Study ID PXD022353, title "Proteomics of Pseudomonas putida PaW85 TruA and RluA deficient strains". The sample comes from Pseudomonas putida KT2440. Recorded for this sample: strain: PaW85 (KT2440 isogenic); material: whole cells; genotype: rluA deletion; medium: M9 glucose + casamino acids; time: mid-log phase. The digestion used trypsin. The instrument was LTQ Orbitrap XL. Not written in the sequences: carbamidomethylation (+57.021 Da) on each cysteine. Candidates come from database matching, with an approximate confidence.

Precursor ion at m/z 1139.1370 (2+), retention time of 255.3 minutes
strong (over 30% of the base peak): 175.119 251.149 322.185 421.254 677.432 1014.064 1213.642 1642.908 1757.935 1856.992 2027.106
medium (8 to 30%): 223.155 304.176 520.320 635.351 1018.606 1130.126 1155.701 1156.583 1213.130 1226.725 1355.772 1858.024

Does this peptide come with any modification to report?
The answer is no.

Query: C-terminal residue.
It is arginine (R).

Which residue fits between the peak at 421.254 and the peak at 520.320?
A residue mass of 99.068, that of valine (V), matches the observed gap of 99.066.

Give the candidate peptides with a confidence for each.
HLAVVDSSIEAHLLDLLIYR - very high

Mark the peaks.
175.119 is y1, 677.432 is y5, 1155.701 is y9, 1226.725 is y10, 1355.772 is y11, 1642.908 is y14, 1757.935 is y15, 1856.992 is y16, 2027.106 is y18, 1014.064 is y18 2+, 251.149 is b2, 322.185 is b3, 421.254 is b4, 520.320 is b5, 635.351 is b6, 304.176 is b3-H2O, 223.155 is a2, 1130.126 is parent-H2O 2+

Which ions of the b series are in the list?
b2, b3, b4, b5 and b6.

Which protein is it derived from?
Carboxynorspermidine/carboxyspermidine decarboxylase (nspC, Q88IS0), residues 255 to 274.

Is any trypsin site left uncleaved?
No, none.